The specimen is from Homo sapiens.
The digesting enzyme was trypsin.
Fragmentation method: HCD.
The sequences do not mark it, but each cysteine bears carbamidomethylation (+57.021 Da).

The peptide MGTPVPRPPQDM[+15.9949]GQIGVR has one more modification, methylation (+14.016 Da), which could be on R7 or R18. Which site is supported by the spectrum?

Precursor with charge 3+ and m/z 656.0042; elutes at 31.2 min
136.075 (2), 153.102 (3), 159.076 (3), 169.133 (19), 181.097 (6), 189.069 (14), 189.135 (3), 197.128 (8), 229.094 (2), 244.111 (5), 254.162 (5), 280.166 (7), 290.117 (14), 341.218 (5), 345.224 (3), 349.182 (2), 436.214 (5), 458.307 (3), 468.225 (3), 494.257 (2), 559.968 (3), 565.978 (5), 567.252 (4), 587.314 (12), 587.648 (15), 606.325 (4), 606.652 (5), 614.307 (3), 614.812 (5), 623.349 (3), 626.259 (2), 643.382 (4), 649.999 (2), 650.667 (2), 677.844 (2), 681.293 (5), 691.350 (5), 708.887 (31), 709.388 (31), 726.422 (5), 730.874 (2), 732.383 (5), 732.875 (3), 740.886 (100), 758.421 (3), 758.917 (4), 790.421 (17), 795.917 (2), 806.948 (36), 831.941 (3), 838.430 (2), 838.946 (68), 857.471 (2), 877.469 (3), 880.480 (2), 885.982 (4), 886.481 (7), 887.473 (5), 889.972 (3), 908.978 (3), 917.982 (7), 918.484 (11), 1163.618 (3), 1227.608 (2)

ion(s): y1 at 189.135, y11^2+ at 614.307 and y6 at 643.382 | fits: R18 | does not fit: R7. The modification sits at R18, so the peptide is MGTPVPRPPQDM[+15.9949]GQIGVR[+14.0157].

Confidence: 0.99
Ions assigned:
ion	m/z
internal GT	159.076
internal PV-28	169.133
b2	189.069
y1	189.135
internal PV	197.128
internal PR	254.162
b3	290.117
y3	345.224
y4	458.307
b5-18	468.225
y11^2+	614.307
y11^2+ isotope	614.812
y6	643.382
precursor-18^3+	649.999
internal PRPPQD	691.350
y13-64^2+	708.887
y13-64^2+ isotope	709.388
y7-64	726.422
y13^2+	740.886
y7	790.421
y15-64^2+	806.948
y15^2+	838.946
y17-64^2+	885.982
y17-64^2+ isotope	886.481
y17-18^2+	908.978
y17^2+	917.982
y17^2+ isotope	918.484
y11-64	1163.618
y11	1227.608